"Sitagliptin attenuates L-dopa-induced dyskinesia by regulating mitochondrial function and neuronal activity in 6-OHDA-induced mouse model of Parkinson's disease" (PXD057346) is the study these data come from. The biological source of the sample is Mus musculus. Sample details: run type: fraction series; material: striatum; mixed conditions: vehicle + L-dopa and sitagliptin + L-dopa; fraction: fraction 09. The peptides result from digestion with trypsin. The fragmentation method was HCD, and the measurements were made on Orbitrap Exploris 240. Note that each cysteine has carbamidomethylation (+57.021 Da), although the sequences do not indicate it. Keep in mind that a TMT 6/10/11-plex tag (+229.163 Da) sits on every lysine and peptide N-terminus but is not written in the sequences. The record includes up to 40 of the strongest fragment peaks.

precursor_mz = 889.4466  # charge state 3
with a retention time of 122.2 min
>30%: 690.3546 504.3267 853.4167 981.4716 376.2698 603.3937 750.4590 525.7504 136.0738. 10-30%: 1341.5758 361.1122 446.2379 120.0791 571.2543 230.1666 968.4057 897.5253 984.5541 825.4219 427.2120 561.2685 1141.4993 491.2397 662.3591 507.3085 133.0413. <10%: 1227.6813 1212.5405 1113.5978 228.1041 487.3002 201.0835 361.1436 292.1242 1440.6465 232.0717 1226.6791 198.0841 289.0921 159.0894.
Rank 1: DTPFYQCAEVLESFFVQK [99%]
Calculated monoisotopic mass: 2665.3504 Da; Precursor error: -12.1 ppm; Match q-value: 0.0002; Source protein: Bromodomain PHD finger transcription factor (Bptf, A2A654); Measured neutral mass: 2665.318 Da; Order not shown by the fragments: D1-T2, P3-F4
Labelled peaks:
- imm F, 120.0791
- imm C(cam), 133.0413
- imm Y, 136.0738
- int AE, 201.0835
- cleaved tag, 230.1666
- int CA, 232.0717
- int QC, 289.0921
- int YQ, 292.1242
- int CAE, 361.1122
- y1, 376.2698
- b2, 446.2379
- y2-NH3, 487.3002
- y2, 504.3267
- y3, 603.3937
- a4, 662.3591
- b4, 690.3546
- y4, 750.4590
- a5, 825.4219
- b5, 853.4167
- y5, 897.5253
- b6, 981.4716
- y6, 984.5541
- y7, 1113.5978
- b7, 1141.4993
- b8, 1212.5405
- y8, 1226.6791
- y8 isotope, 1227.6813
- b9, 1341.5758
- b10, 1440.6465